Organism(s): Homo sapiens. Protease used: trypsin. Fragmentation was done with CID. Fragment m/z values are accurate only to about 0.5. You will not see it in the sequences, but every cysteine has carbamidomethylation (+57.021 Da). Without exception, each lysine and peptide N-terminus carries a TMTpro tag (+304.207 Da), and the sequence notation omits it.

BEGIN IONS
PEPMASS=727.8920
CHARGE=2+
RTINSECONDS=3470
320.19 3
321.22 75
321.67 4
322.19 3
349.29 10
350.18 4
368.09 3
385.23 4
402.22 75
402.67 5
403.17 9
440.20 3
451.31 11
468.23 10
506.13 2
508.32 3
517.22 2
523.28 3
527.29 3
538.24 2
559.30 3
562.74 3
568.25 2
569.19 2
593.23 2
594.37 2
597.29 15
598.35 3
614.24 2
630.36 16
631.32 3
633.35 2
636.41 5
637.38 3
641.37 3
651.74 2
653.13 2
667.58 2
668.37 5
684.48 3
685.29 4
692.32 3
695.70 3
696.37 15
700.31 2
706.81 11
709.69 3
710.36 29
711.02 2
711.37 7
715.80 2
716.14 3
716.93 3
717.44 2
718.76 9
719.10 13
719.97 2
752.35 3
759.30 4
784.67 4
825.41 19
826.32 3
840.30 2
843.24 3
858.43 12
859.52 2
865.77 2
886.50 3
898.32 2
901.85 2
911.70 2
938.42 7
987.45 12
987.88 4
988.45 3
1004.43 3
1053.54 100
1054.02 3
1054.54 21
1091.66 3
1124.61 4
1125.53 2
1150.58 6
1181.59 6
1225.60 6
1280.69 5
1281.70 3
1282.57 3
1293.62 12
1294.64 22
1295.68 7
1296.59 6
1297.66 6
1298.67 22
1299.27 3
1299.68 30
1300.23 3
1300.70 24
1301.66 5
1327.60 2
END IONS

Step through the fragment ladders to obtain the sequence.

Neutral mass 1453.769 Da (precursor m/z 727.8920, 2+).

In the y series, reading runs from the C-terminus and begins at water plus a proton (19.018):
y? 402.22: +383.20 = a gap of unknown composition
y? 517.22: +115.00 = D
y? 630.36: +113.14 = L/I
y? 759.30: +128.94 = E
y? 858.43: +99.13 = V
y? 987.45: +129.02 = E
The gap from the last y ion to the whole peptide (MH+) is 467.33, which corresponds to Y with the terminal +304.21

b fragments, read from the N-terminus, starting with one proton (1.007):
b1 468.23: +467.22 = Y with the terminal +304.21
b2 597.29: +129.06 = E
b3 696.37: +99.08 = V
b4 825.41: +129.04 = E
b5 938.42: +113.01 = L/I
b6 1053.54: +115.12 = D
b7 1124.61: +71.07 = A
b8 1181.59: +56.98 = G
b9 1280.69: +99.10 = V
Whole peptide (MH+, less water) minus the last b ion: 156.08 = R

The matching sequence is YEVELDAGVR, which has a calculated mass of 1453.774 Da. Note that the steps do not separate L from I.

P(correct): 99%
Marked peaks: 385.23: y4-NH3, 402.22: y4, 440.20: a1, 468.23: b1, 517.22: y5, 597.29: b2, 598.35: b2 13C, 630.36: y6, 631.32: y6 13C, 668.37: a3, 696.37: b3, 719.10: prec-H2O²⁺, 759.30: y7, 825.41: b4, 826.32: b4 13C, 858.43: y8, 859.52: y8 13C, 938.42: b5, 987.45: y9, 1053.54: b6, 1124.61: b7, 1125.53: b7 13C, 1181.59: b8, 1280.69: b9, 1281.70: b9 13C